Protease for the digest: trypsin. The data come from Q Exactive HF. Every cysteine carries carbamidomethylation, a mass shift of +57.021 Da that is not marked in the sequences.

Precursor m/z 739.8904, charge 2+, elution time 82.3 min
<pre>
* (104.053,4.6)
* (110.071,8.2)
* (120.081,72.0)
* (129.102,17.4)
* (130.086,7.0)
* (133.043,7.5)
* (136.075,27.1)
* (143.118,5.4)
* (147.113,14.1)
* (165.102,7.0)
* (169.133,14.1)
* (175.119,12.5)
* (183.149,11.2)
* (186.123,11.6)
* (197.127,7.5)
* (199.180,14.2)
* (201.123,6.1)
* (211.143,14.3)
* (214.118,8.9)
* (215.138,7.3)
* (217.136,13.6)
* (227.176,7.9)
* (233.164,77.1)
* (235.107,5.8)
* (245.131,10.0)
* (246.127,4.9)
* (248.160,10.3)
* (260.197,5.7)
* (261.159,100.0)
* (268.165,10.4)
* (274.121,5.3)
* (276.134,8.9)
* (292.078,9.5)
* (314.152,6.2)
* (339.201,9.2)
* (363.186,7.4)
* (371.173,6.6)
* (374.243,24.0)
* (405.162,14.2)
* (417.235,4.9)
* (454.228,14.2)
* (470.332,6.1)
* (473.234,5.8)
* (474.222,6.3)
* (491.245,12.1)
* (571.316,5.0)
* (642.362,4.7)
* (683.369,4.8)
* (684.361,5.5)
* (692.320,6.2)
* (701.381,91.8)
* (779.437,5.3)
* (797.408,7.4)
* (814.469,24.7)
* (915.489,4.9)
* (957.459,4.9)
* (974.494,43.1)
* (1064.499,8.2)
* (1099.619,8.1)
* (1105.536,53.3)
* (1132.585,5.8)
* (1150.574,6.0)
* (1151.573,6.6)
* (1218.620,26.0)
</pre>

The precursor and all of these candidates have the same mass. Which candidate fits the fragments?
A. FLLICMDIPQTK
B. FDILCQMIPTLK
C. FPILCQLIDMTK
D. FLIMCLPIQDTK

Answer: D
Matching b and y ions: 7 for A, 2 for B, 3 for C and 11 for D.

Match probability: 99%
Labelled peaks:
m/z 147.113: y1
m/z 248.160: y2
m/z 363.186: y3
m/z 491.245: y4
m/z 701.381: y6
m/z 814.469: y7
m/z 974.494: y8
m/z 1105.536: y9
m/z 1218.620: y10
m/z 261.159: b2
m/z 374.243: b3
m/z 129.102: y1-H2O
m/z 130.086: y1-NH3
m/z 473.234: y4-H2O
m/z 474.222: y4-NH3
m/z 683.369: y6-H2O
m/z 684.361: y6-NH3
m/z 233.164: a2
m/z 183.149: int. LP-CO
m/z 199.180: int. LI-CO
m/z 211.143: int. LP
m/z 217.136: int. IM-CO
m/z 227.176: int. LI
m/z 245.131: int. IM
m/z 246.127: int. CL-CO
m/z 274.121: int. CL
m/z 292.078: int. MC
m/z 339.201: int. PIQ
m/z 371.173: int. CLP
m/z 405.162: int. IMC
m/z 454.228: int. PIQD
m/z 104.053: imm M
m/z 120.081: imm F
m/z 133.043: imm C(cam)